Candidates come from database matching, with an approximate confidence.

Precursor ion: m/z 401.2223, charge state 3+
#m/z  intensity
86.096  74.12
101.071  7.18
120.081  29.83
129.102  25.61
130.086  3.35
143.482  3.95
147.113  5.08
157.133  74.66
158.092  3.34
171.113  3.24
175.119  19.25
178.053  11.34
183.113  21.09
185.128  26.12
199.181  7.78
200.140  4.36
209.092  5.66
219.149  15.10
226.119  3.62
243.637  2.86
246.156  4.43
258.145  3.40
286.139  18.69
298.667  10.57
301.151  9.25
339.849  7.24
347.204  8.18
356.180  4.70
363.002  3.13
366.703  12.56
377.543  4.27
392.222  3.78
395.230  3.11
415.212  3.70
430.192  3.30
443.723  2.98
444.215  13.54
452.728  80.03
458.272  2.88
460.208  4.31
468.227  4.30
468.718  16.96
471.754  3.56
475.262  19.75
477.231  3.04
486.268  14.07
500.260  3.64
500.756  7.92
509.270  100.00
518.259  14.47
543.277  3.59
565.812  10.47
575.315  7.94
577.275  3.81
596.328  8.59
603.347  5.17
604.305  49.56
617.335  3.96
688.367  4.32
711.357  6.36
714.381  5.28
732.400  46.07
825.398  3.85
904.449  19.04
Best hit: ALLD(+57.02)KEQTAR
Match confidence: 90%
Mods: carbamidomethylation on D4
Mass error: -1.0 ppm
Intensity explained: 69%
Backbone bonds with an ion: 9 of 9
Organism: Caenorhabditis elegans
Order not shown by the fragments: none
Fragment ions: 86.10 immonium L/I; 101.07 immonium Q; 157.13 a2; 158.09 y1-NH3; 175.12 y1; 185.13 b2; 246.16 y2; 258.15 int. KE; 286.14 int. LD(+57.02); 301.15 int. D(+57.02)K; 339.85 y8+++; 347.20 y3; 366.70 y6++; 377.54 y9+++; 430.19 int. D(+57.02)KE; 443.72 y7-H2O++; 444.22 y7-NH3++; 452.73 y7++; 475.26 y4; 500.26 y8-H2O++; 500.76 y8-NH3++; 509.27 y8++; 543.28 int. LD(+57.02)KE; 565.81 y9++; 604.31 y5; 732.40 y6; 904.45 y7

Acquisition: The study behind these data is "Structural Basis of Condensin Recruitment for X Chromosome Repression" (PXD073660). The material is from Caenorhabditis elegans. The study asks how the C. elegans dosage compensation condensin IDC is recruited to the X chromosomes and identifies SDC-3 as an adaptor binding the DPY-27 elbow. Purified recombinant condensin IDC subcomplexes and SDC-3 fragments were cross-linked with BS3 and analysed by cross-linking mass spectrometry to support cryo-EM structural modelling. The sample: treatment: BS3 cross-linking; dose: 0.5 mM BS3; extract: in-gel trypsin digest of cross-linked bands. The digestion used trypsin. Instrument = Orbitrap Ascend.